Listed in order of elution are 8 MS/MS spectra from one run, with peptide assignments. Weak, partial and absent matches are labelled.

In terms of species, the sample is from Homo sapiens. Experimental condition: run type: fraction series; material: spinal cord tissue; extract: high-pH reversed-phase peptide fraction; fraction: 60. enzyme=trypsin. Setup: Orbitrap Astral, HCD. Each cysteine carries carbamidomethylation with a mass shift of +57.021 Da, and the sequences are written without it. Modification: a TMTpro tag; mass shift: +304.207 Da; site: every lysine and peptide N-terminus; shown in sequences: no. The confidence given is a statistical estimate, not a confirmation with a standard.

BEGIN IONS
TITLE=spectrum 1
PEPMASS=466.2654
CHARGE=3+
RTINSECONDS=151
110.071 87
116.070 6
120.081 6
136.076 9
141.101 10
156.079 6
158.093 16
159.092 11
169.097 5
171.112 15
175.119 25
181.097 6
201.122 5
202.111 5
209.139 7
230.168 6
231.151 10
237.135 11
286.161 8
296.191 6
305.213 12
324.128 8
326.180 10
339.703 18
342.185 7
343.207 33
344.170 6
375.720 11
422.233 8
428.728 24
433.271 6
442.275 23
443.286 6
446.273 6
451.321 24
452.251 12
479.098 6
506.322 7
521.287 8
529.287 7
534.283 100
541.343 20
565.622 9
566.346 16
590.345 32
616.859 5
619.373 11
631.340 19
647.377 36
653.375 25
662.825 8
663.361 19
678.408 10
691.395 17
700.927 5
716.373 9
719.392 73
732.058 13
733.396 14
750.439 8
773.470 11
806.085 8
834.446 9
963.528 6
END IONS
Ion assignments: 110.07 [imm. H], 719.39 [b4], 343.21 [y3], 590.35 [b3], 175.12 [y1], 428.73 [b5(2+)], 442.28 [y4], 541.34 [y5], 339.70 [y6(2+)], 691.40 [a4], 158.09 [y1-NH3], 305.21 [whole tag], 326.18 [y3-NH3], 678.41 [y6], 324.13 [int GEH], 963.53 [y9]
ID: EVGEHVVS(-h2o)VR
Confidence: 90%
Chemical formula: C55[13C]7H102N16[15N]2O18
Error: -3.7 ppm
Matched intensity: 42%
Bond coverage: 7 of 9

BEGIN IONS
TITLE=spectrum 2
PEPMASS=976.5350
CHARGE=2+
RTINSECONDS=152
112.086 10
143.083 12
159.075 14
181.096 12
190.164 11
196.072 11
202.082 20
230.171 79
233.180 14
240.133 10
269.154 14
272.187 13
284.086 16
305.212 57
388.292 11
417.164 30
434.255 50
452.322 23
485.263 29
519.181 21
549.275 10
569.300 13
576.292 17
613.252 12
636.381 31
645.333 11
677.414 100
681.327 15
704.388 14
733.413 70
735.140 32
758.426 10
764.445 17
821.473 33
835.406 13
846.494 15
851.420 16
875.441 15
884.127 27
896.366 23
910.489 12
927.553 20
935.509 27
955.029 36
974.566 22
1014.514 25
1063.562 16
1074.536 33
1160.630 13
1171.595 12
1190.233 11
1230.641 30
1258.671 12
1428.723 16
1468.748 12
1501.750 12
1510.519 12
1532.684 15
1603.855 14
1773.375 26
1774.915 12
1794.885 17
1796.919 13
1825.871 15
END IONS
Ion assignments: 677.41 [y3], 305.21 [whole tag], 434.26 [b1], 821.47 [y5], 935.51 [y7], 764.45 [y4], 1063.56 [y9], 112.09 [imm. R-NH3]
ID: EGGARLGAGGGSPEK as its M+1 isotope
Confidence: 60%
Runners-up: something else (40%)

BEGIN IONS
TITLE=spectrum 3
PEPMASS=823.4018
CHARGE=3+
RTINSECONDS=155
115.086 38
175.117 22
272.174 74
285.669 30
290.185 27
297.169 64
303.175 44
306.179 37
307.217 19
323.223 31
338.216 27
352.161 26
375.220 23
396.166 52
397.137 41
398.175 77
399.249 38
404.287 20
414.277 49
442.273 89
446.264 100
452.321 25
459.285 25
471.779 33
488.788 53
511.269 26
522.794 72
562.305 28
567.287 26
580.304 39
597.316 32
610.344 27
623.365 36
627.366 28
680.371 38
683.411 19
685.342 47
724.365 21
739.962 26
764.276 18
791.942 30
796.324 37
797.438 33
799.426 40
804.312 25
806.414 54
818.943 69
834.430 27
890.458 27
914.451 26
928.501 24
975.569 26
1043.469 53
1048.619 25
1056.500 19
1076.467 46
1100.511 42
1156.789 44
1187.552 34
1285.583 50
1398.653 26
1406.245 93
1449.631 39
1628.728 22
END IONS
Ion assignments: 442.27 [b1], 414.28 [a1], 1100.51 [y7], 799.43 [y4], 680.37 [y3-H2O], 306.18 [y2(2+)], 1187.55 [y8], 914.45 [y5], 1628.73 [y11]
ID: HQ(deam)LRYYDSGEDTSCK
Confidence: 60%
Runners-up: HQLRYYDSGEDTSCK as its M+1 isotope (30%)
The 1 Da shift has two readings: isotope or deamidation.

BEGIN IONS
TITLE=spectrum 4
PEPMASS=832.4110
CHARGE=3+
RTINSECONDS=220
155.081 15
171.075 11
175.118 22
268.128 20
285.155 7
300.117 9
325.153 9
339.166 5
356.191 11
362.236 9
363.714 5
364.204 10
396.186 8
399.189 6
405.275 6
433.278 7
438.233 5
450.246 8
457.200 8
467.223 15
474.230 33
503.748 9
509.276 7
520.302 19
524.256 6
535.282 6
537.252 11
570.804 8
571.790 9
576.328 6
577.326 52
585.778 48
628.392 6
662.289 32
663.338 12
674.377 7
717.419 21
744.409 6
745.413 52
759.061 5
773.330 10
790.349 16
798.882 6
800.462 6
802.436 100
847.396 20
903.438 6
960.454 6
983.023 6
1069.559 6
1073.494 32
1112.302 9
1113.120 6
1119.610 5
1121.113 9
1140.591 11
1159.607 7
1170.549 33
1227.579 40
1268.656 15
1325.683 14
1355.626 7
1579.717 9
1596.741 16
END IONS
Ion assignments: 802.44 [b7], 577.33 [b4], 745.41 [b6], 585.78 [y11(2+)], 1227.58 [y12], 474.23 [y4], 1170.55 [y11], 1073.49 [y10], 662.29 [y6], 175.12 [y1], 717.42 [a6], 268.13 [int GPP(ox)], 847.40 [y17(2+)], 520.30 [b3], 1596.74 [y16], 790.35 [y7], 1268.66 [b12], 155.08 [int GP], 467.22 [int PP(ox)GAQ], 1325.68 [b13], 1140.59 [b11], 171.08 [int P(ox)G], 356.19 [int GLQG], 537.25 [y10(2+)], 773.33 [y7-NH3], 300.12 [int P(ox)GE], 362.24 [b1], 1579.72 [y16-NH3], 457.20 [y4-NH3], 396.19 [int QGPP(ox)], 674.38 [b5], 1355.63 [y13], 433.28 [b2], 903.44 [y8], 960.45 [y9], 405.28 [a2], 798.88 [y16(2+)], 1069.56 [b10], 339.17 [int AGPP(ox)]
ID: GASGPAGPP(ox)GAQGPP(ox)GLQGMP(ox)GER
Confidence: 75%
Runners-up: something else (25%)

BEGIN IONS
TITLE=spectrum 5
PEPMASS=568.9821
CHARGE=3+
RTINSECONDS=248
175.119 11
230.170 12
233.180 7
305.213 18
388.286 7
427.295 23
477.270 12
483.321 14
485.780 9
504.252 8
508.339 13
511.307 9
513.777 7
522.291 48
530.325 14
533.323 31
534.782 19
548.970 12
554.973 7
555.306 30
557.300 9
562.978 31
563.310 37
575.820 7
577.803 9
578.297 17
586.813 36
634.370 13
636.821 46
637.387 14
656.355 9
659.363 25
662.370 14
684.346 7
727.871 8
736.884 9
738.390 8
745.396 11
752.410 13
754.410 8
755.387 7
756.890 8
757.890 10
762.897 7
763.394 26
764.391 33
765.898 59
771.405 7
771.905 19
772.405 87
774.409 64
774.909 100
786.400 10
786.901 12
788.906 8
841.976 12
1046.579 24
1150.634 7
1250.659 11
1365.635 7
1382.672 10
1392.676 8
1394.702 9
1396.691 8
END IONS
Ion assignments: none made
ID: none found

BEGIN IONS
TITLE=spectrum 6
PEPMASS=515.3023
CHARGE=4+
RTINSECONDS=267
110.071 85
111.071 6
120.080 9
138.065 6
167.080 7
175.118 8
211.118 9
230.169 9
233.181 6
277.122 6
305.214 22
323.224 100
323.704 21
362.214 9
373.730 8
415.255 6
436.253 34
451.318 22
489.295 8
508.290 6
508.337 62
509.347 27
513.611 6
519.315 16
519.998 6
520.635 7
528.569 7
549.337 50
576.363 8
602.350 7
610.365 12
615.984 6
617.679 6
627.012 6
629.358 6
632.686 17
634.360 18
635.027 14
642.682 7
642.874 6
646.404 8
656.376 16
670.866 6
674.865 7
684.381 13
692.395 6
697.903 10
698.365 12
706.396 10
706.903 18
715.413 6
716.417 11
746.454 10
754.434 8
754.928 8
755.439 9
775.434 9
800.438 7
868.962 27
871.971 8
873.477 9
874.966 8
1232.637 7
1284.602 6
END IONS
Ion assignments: none made
ID: no confident match

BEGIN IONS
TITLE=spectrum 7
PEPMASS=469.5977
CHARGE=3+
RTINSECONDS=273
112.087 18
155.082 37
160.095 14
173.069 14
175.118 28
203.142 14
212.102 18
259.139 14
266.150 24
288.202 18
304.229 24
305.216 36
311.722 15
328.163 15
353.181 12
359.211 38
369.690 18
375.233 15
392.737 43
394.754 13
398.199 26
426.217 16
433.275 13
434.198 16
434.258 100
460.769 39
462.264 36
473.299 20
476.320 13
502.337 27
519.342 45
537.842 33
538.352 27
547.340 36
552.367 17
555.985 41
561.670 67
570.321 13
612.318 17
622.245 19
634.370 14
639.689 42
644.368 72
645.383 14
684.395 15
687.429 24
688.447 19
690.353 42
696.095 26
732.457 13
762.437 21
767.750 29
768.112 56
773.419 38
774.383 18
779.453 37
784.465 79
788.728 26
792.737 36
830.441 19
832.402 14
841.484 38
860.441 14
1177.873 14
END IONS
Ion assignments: 434.26 [b1], 644.37 [y6], 519.34 [a2], 773.42 [y7], 462.26 [y4], 547.34 [b2], 175.12 [y1], 112.09 [imm. R-NH3], 375.23 [y3], 860.44 [y8], 259.14 [y2-NH3], 634.37 [b3]
ID: EISES(-h2o)LSVTR
Confidence: 85%
Runners-up: something else (15%)
Chemical formula: C54[13C]7H104N14[15N]2O21
Error: -1.8 ppm
Matched intensity: 24%
Bond coverage: 7 of 9

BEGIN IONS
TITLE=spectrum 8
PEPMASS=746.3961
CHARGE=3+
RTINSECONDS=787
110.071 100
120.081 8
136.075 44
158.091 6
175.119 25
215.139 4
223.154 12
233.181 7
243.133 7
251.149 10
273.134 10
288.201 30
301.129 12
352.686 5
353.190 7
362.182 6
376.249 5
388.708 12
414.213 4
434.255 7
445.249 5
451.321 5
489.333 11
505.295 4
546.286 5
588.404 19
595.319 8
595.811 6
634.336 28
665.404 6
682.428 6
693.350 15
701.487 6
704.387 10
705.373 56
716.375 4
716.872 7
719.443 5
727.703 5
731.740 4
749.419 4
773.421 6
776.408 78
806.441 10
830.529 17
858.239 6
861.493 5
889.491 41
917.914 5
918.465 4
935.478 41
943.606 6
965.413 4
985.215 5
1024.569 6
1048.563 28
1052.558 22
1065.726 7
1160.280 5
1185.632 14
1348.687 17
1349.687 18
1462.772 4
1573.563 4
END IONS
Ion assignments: 110.07 [imm. H], 776.41 [b5], 705.37 [b4], 136.08 [imm. Y], 889.49 [b6], 935.48 [y7], 288.20 [y2], 634.34 [b3], 1048.56 [y8], 175.12 [y1], 1052.56 [b7], 1349.69 [y10 13C], 1348.69 [y10], 693.35 [y5], 1185.63 [y9], 223.15 [int HL-CO], 301.13 [int YH], 806.44 [y6], 273.13 [int YH-CO], 251.15 [int HL], 595.32 [b8(2+)], 120.08 [imm. F], 243.13 [int LQ(deam)], 434.26 [b1], 716.87 [b10(2+) 13C], 158.09 [y1-NH3], 546.29 [y4], 861.49 [a6], 918.47 [y7-NH3], 716.38 [b10(2+)], 215.14 [int LQ(deam)-CO], 414.21 [int IYH], 505.30 [b2]
ID: EAEAAIYHLQ(deam)LFEELR
Confidence: 99%
Chemical formula: C96[13C]7H158N22[15N]2O31
Error: -1.6 ppm
Matched intensity: 77%
Bond coverage: 14 of 15